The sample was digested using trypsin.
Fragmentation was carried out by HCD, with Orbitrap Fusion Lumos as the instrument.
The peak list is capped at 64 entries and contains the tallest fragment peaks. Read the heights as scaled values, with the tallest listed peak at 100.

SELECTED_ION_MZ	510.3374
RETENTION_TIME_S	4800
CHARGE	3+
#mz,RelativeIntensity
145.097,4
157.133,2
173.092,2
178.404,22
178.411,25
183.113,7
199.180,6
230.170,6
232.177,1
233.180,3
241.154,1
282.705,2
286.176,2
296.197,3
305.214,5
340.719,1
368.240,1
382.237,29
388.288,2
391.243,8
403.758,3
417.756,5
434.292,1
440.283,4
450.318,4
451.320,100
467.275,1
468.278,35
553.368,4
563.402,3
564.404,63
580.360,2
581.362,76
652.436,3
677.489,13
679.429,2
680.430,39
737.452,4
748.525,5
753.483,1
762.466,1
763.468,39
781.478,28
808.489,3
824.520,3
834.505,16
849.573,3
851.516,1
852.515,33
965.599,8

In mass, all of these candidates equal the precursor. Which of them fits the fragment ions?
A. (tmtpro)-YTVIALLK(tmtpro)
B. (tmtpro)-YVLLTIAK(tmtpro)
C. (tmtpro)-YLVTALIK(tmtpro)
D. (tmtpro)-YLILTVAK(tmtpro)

C

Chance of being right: 99%
Fragment matches:
  451.320 y1
  581.362 b2
  564.404 y2
  680.430 b3
  763.468 b4-H2O
  468.278 b1
  852.515 b5
  781.478 b4
  834.505 b5-H2O
  677.489 y3
  965.599 b6
  748.525 y4
  305.214 cleaved tag
  145.097 int(TA-CO)
  440.283 a1
  553.368 a2
  652.436 a3
  824.520 a5
  849.573 y5
  173.092 int(TA)
  282.705 y2++
  286.176 int(TAL)
  434.292 y1-NH3
  753.483 a4